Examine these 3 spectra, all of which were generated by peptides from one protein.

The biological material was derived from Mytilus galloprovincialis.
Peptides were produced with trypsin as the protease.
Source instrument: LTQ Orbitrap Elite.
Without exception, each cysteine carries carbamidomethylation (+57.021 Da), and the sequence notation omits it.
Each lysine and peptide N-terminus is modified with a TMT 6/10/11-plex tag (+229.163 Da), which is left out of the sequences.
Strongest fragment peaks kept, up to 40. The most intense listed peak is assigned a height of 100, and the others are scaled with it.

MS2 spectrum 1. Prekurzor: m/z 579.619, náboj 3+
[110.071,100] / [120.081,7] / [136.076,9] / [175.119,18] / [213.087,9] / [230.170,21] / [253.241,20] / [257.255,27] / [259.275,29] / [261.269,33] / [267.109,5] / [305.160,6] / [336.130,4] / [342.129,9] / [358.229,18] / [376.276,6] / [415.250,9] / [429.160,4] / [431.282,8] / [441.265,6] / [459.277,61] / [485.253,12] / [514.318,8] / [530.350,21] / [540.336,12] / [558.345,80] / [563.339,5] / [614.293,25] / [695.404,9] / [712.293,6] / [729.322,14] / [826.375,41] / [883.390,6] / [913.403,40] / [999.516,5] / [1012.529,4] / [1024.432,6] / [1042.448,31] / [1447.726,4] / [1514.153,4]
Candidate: QTVHESPDEYFR
Confidence in the match: firm
Other candidates: -
Labelled peaks: 175.12 is y1; 485.25 is y3; 614.29 is y4; 729.32 is y5; 826.38 is y6; 913.40 is y7; 1042.45 is y8; 358.23 is b1; 459.28 is b2; 558.35 is b3; 695.40 is b4; 305.16 is y2-NH3; 712.29 is y5-NH3; 1024.43 is y8-H2O; 441.27 is b2-H2O; 540.34 is b3-H2O; 431.28 is a2; 530.35 is a3; 213.09 is internal-PD; 267.11 is internal-HE; 342.13 is internal-PDE; 429.16 is internal-ESPD; 110.07 is imm H; 120.08 is imm F; 136.08 is imm Y; 230.17 is intact tag

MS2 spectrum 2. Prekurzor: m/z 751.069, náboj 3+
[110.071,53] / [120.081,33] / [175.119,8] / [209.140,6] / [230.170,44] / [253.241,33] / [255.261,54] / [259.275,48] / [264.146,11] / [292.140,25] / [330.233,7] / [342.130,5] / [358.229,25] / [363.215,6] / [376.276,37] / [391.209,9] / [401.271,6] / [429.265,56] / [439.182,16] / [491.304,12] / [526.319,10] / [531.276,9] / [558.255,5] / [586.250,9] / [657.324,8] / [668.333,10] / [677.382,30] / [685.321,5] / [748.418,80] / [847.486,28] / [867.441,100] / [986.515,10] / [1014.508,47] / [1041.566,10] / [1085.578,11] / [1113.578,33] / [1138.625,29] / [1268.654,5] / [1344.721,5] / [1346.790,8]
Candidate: QAPPEDFVPGHVAWDK
Confidence in the match: firm
Other candidates: -
Labelled peaks: 376.28 is y1; 491.30 is y2; 677.38 is y3; 748.42 is y4; 847.49 is y5; 1041.57 is y7; 1138.63 is y8; 358.23 is b1; 429.27 is b2; 526.32 is b3; 867.44 is b6; 1014.51 is b7; 1113.58 is b8; 330.23 is a1; 401.27 is a2; 986.52 is a7; 1085.58 is a8; 292.14 is internal-PGH; 342.13 is internal-PED; 391.21 is internal-VPGH; 439.18 is internal-PPED; 586.25 is internal-PPEDF; 685.32 is internal-PPEDFV; 110.07 is imm H; 120.08 is imm F; 230.17 is intact tag

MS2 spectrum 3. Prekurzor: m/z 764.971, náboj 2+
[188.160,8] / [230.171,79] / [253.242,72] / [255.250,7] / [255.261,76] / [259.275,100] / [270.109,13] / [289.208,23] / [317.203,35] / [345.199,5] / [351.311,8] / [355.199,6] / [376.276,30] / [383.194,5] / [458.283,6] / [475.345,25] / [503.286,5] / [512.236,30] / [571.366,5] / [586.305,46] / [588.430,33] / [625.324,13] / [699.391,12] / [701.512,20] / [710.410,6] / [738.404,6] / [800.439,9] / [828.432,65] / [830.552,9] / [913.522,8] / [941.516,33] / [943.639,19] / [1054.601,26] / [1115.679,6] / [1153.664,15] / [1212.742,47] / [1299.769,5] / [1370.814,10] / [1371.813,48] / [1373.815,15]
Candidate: SPGDLEILVK
Confidence in the match: firm
Other candidates: -
Labelled peaks: 376.28 is y1; 475.35 is y2; 588.43 is y3; 701.51 is y4; 830.55 is y5; 943.64 is y6; 1115.68 is y8; 1212.74 is y9; 317.20 is b1; 586.31 is b4; 699.39 is b5; 828.43 is b6; 941.52 is b7; 1054.60 is b8; 1153.66 is b9; 289.21 is a1; 800.44 is a6; 913.52 is a7; 270.11 is internal-PGD; 383.19 is internal-PGDL; 512.24 is internal-PGDLE; 625.32 is internal-PGDLEI; 230.17 is intact tag

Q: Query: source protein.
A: EF-hand domain-containing protein 1 (MGAL_10B034900, A0A8B6DR40).